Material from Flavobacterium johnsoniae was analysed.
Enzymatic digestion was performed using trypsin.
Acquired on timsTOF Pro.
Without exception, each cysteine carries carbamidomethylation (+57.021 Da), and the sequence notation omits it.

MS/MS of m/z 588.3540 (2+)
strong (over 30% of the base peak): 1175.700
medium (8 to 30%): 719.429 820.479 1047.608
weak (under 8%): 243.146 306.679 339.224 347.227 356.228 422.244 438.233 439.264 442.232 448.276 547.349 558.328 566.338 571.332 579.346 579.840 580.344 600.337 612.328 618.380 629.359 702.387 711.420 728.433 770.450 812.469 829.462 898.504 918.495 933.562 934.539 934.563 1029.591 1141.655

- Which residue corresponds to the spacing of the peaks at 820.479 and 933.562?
  Gap: 113.083 | Match: leucine or isoleucine (L/I) | Residue mass: 113.084

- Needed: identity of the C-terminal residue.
  K (lysine).

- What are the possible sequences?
  KNLTTAVTSIK (secure)

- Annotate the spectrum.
  243.146 [b2+]; 347.227 [y3+]; 356.228 [b3+]; 439.264 [b4-H2O+]; 448.276 [y4+]; 547.349 [y5+]; 558.328 [b5+]; 579.346 [p-H2O++]; 579.840 [p-NH3++]; 580.344 [p-NH3++ isotope]; 612.328 [b6-NH3+]; 618.380 [y6+]; 629.359 [b6+]; 719.429 [y7+]; 728.433 [b7+]; 820.479 [y8+]; 829.462 [b8+]; 898.504 [b9-H2O+]; 933.562 [y9+]; 934.563 [y9+ isotope]; 1029.591 [b10+]; 1047.608 [y10+]; 1175.700 [p+]

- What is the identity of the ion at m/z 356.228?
  What appears at m/z 356.228 is b3+, namely the first 3 residues (KNL), charge 1+.

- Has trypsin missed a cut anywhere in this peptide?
  1, located after K1.

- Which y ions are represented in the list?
  y3, y4, y5, y6, y7, y8, y9 and y10.